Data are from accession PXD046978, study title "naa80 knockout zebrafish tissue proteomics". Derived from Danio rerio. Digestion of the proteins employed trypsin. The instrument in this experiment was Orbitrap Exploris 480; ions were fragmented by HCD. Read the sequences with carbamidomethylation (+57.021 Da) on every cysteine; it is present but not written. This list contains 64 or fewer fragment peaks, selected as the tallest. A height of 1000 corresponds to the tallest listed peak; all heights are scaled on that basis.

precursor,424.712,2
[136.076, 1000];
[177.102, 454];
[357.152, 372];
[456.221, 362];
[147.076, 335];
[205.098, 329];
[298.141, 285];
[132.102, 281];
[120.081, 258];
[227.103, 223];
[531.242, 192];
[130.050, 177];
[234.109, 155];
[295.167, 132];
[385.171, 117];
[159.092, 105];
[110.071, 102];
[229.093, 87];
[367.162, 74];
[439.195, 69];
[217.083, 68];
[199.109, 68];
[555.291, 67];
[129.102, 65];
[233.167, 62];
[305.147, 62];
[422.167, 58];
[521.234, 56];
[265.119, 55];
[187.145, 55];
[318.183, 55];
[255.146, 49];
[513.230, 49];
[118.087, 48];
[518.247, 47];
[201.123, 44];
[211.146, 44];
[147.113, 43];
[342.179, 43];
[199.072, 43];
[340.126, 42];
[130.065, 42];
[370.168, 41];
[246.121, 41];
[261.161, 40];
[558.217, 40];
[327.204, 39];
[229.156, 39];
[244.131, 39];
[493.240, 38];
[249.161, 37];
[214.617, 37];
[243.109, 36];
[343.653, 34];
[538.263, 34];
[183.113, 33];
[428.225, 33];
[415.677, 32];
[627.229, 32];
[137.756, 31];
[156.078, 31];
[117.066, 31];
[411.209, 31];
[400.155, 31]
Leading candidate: GFLPEASQ
Conf.: 95%
Next best: none
PTMs: none | Matched intensity: 36% | Cleavages seen: 5 of 7 | Protein's organism: Danio rerio | Observed mass: 847.409 Da | Termini: one end was not made by the enzyme | Order not fixed by the main ion series: G1-F2, P4-E5
Peak annotations:
[136.076, 1000] <n/a>;
[177.102, 454] <a2>;
[357.152, 372] <n/a>;
[456.221, 362] <n/a>;
[147.076, 335] <y1>;
[205.098, 329] <b2>;
[298.141, 285] <int. PEA>;
[132.102, 281] <n/a>;
[120.081, 258] <imm F>;
[227.103, 223] <n/a>;
[531.242, 192] <y5>;
[130.050, 177] <y1-NH3>;
[234.109, 155] <y2>;
[295.167, 132] <n/a>;
[385.171, 117] <int. PEAS>;
[159.092, 105] <n/a>;
[110.071, 102] <n/a>;
[229.093, 87] <n/a>;
[367.162, 74] <n/a>;
[439.195, 69] <n/a>;
[217.083, 68] <y2-NH3>;
[199.109, 68] <n/a>;
[555.291, 67] <n/a>;
[129.102, 65] <n/a>;
[233.167, 62] <n/a>;
[305.147, 62] <y3>;
[422.167, 58] <n/a>;
[521.234, 56] <n/a>;
[265.119, 55] <n/a>;
[187.145, 55] <n/a>;
[318.183, 55] <b3>;
[255.146, 49] <n/a>;
[513.230, 49] <y5-H2O>;
[118.087, 48] <n/a>;
[518.247, 47] <n/a>;
[201.123, 44] <n/a>;
[211.146, 44] <n/a>;
[147.113, 43] <n/a>;
[342.179, 43] <n/a>;
[199.072, 43] <n/a>;
[340.126, 42] <n/a>;
[130.065, 42] <n/a>;
[370.168, 41] <n/a>;
[246.121, 41] <n/a>;
[261.161, 40] <n/a>;
[558.217, 40] <n/a>;
[327.204, 39] <n/a>;
[229.156, 39] <n/a>;
[244.131, 39] <n/a>;
[493.240, 38] <n/a>;
[249.161, 37] <n/a>;
[214.617, 37] <n/a>;
[243.109, 36] <n/a>;
[343.653, 34] <n/a>;
[538.263, 34] <n/a>;
[183.113, 33] <n/a>;
[428.225, 33] <n/a>;
[415.677, 32] <n/a>;
[627.229, 32] <n/a>;
[137.756, 31] <n/a>;
[156.078, 31] <n/a>;
[117.066, 31] <n/a>;
[411.209, 31] <n/a>;
[400.155, 31] <n/a>